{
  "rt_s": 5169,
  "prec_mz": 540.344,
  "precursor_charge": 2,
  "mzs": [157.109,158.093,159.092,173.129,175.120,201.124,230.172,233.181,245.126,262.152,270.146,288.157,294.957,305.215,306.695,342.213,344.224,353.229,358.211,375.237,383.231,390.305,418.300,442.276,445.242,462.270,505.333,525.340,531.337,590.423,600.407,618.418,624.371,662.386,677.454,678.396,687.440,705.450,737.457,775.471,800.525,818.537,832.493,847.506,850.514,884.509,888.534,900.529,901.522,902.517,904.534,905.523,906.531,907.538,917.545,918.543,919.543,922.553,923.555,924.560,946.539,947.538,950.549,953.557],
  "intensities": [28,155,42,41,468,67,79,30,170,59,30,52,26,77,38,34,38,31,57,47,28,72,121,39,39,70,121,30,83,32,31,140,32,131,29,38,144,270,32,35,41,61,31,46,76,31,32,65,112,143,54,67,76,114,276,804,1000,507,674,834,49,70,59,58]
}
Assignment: [TMTpro]-ISLSLSR
Confidence: strong, 85%
Close rivals: [TMTpro]-LSLSLSR [very weak, 15%]
The I/L forms fit the peaks equally well.
Elemental formula: C41[13C]7H87N11[15N]2O14
Calculated monoisotopic mass: 1078.6671 Da
Bonds covered: 6 of 6
Peak labels, taking the likeliest candidate:
m/z 175.120: y(1)
m/z 705.450: b(4)
m/z 245.126: y(2)-NH3
m/z 158.093: y(1)-NH3
m/z 687.440: b(4)-H2O
m/z 618.418: b(3)
m/z 662.386: y(6)
m/z 505.333: b(2)
m/z 418.300: b(1)
m/z 531.337: prec-H2O++
m/z 305.215: cleaved tag
m/z 390.305: a(1)
m/z 462.270: y(4)
m/z 818.537: b(5)
m/z 262.152: y(2)
m/z 358.211: y(3)-NH3
m/z 288.157: internal-SLS
m/z 375.237: y(3)
m/z 800.525: b(5)-H2O
m/z 445.242: y(4)-NH3
m/z 590.423: a(3)
m/z 600.407: b(3)-H2O
m/z 270.146: internal-SLS-H2O
m/z 677.454: a(4)
m/z 157.109: y(1)-H2O

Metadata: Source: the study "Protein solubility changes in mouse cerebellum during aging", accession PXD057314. Sample species: Mus musculus. Recorded for this sample: run type: fraction series; material: cerebellum; fraction: 20. The sample was digested using trypsin. Recorded with HCD fragmentation (instrument: Orbitrap Exploris 480).